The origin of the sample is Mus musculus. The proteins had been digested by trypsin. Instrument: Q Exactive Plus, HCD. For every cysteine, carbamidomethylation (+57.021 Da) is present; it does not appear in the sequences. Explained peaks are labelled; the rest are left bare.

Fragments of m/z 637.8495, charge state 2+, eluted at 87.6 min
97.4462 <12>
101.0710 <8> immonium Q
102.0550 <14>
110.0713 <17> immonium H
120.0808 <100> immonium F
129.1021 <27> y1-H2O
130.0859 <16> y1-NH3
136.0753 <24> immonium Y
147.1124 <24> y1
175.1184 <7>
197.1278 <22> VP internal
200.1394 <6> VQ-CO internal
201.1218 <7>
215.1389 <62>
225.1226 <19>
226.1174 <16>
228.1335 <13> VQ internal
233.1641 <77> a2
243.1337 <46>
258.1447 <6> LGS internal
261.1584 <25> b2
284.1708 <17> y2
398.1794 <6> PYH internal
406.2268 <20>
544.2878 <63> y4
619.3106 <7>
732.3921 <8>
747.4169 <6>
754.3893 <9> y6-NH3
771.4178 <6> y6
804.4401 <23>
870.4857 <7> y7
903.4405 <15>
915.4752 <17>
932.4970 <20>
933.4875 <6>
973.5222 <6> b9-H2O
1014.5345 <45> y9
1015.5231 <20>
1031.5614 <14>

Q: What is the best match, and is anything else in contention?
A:
1. FLGSVQVPYHK	99%